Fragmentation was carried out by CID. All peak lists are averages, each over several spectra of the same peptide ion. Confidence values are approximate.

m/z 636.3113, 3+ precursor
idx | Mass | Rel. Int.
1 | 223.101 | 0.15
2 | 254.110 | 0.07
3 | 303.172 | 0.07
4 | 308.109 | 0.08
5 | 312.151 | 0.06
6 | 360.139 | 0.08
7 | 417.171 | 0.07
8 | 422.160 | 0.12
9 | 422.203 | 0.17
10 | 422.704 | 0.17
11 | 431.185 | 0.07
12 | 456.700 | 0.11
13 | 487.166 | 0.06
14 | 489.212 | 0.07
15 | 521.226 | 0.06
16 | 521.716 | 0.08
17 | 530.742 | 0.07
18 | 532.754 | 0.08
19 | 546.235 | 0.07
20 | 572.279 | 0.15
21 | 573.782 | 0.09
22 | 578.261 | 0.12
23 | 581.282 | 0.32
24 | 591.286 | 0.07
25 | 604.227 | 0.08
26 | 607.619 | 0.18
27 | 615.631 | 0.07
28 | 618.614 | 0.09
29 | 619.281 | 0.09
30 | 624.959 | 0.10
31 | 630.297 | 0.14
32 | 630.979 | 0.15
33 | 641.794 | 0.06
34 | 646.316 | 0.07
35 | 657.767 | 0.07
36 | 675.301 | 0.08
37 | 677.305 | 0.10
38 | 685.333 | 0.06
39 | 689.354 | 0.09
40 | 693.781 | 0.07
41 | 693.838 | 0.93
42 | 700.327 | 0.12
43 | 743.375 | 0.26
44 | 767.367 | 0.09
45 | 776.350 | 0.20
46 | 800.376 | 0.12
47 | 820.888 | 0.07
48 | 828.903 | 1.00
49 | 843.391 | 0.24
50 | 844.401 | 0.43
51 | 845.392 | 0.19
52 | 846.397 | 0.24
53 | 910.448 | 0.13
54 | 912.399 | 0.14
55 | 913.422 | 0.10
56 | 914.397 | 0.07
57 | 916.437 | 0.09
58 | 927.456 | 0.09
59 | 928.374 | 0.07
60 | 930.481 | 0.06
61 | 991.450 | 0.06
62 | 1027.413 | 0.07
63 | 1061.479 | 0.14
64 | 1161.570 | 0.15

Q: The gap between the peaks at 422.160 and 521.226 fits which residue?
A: The gap comes to 99.066. The residue that fits is valine (V), residue mass 99.068.

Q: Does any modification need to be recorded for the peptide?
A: No modification to report.

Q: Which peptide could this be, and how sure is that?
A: {"SYGNVPQPHGAVYYAQR": "99%"}

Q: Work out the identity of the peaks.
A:
223.101: a2
303.172: y2
422.160: b4
521.226: b5
532.754: y9(2+)
546.235: b11-17(2+)
581.282: y10(2+)
630.297: precursor-18(3+)
677.305: b13-17(2+)
685.333: y12-17(2+)
693.838: y12(2+)
700.327: y5
743.375: y13(2+)
767.367: b14(2+)
800.376: y14(2+)
828.903: y15(2+)
843.391: b8
910.448: y16(2+)
927.456: y8
1161.570: y10

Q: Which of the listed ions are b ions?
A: b4, b5, b8 and b14.